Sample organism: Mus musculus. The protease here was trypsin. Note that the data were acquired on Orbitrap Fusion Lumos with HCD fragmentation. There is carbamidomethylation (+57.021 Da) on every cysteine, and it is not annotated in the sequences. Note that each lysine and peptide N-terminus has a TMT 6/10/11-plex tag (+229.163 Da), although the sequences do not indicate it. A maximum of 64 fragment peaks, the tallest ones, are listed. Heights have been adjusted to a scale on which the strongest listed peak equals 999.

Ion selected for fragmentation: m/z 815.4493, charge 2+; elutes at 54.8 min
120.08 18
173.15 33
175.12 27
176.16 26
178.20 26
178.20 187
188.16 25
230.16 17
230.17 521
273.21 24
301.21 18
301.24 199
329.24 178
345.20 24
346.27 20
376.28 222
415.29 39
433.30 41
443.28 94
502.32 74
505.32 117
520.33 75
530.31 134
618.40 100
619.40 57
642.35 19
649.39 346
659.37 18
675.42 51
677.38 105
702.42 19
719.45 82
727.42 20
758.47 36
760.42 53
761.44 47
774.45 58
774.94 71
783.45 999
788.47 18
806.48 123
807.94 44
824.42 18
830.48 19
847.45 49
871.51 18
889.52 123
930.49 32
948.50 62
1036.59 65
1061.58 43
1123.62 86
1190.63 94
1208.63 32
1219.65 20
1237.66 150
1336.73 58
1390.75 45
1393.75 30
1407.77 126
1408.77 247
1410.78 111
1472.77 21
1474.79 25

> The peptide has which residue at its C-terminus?
K = lysine.

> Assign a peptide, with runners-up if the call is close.
VNSFM[Oxidation]STLEK
ID confidence: 99%

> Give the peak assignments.
y1	376.28
y2	505.32
y3	618.40
y4	719.45
y5	806.48
b1	329.24
b2	443.28
b3	530.31
b4	677.38
b5	824.42
y4-NH3	702.42
y5-H2O	788.47
y6-CH4SO	889.52
y7-CH4SO	1036.59
y8-CH4SO	1123.62
y9-CH4SO	1237.66
b4-H2O	659.37
b5-CH4SO	760.42
b6-CH4SO	847.45
b7-CH4SO	948.50
b8-CH4SO	1061.58
b9-CH4SO	1190.63
a1	301.24
a2	415.29
a3	502.32
a4	649.39
precursor-CH4SO 2+	783.45
imm F	120.08
cleaved tag	230.17

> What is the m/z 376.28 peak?
m/z 376.28 corresponds to y1, i.e. the last residue (K), charge 1+.